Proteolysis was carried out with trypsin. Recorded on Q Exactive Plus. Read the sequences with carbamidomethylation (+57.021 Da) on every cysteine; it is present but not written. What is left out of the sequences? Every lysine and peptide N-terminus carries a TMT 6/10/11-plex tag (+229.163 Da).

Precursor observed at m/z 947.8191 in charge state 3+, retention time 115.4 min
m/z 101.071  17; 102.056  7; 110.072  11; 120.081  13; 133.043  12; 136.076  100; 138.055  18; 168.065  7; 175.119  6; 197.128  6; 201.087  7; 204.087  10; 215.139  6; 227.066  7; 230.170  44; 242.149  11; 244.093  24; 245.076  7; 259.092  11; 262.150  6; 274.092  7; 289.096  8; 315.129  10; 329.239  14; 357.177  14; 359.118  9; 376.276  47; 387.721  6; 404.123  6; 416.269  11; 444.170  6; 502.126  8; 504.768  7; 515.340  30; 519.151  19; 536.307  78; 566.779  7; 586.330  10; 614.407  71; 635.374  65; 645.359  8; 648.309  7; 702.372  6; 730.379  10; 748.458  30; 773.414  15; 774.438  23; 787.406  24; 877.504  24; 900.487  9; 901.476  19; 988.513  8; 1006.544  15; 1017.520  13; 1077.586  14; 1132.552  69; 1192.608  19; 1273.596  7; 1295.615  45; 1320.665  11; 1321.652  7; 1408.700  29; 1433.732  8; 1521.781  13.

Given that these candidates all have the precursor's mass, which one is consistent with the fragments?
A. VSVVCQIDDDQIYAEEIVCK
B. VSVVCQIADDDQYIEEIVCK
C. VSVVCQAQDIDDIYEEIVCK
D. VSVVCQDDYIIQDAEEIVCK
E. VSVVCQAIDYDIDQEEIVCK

D
Count the b and y ions that match: 12 for A, 11 for B, 11 for C, 19 for D and 11 for E.

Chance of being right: 0.99
What each peak is: 101.071 [imm Q]; 102.056 [imm E]; 133.043 [imm C(cam)]; 136.076 [imm Y]; 201.087 [internal-AE]; 230.170 [whole tag]; 242.149 [internal-IQ]; 244.093 [internal-QD]; 259.092 [internal-EE]; 289.096 [internal-CQ]; 315.129 [internal-QDA]; 329.239 [b1]; 357.177 [internal-IQD]; 359.118 [internal-QDD]; 376.276 [y1]; 404.123 [internal-CQD]; 416.269 [b2]; 444.170 [internal-QDAE]; 515.340 [b3]; 519.151 [internal-CQDD]; 536.307 [y2]; 614.407 [b4]; 635.374 [y3]; 748.458 [y4]; 774.438 [b5]; 877.504 [y5]; 1006.544 [y6]; 1017.520 [b7]; 1077.586 [y7]; 1132.552 [b8]; 1192.608 [y8]; 1295.615 [b9]; 1320.665 [y9]; 1408.700 [b10]; 1521.781 [b11]